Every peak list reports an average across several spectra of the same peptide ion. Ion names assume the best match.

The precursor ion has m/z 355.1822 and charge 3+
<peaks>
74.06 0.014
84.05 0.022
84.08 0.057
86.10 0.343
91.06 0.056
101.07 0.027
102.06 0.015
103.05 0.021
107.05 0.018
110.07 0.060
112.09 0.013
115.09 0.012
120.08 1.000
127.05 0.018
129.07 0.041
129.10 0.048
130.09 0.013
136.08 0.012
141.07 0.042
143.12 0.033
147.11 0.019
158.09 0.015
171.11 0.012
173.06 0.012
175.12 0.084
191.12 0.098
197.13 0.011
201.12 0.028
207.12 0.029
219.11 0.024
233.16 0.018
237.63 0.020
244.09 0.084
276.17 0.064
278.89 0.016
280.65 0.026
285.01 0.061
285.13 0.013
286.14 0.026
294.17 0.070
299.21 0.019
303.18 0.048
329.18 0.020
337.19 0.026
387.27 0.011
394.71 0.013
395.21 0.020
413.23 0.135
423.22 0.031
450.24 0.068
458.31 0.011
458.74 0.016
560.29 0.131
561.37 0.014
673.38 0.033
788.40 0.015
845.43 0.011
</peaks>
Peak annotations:
  175.12 y1
  276.17 y2
  413.23 y3
  207.12 y3^2
  560.29 y4
  280.65 y4^2
  673.38 y5
  337.19 y5^2
  788.40 y6
  394.71 y6^2
  845.43 y7
  423.22 y7^2
  458.74 y8^2
  219.11 b2
  158.09 y1-NH3
  395.21 y3-H2O
  191.12 a2
  101.07 AG-CO internal
  129.07 AG internal
  173.06 GD internal
  244.09 AGD internal
  285.13 FH internal
  286.14 GDL internal
  74.06 Imm-T
  86.10 Imm-L/I
  110.07 Imm-H
  112.09 Imm-R-NH3
  120.08 Imm-F
Sequence: FAGDLFHTR
Confidence: 0.99
Elemental formula: C49H70N14O13; Calculated monoisotopic mass: 1062.5247 Da; Explained intensity: 75%; Organism: Escherichia coli

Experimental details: The sample derives from Escherichia coli. Method used for fragmentation: HCD.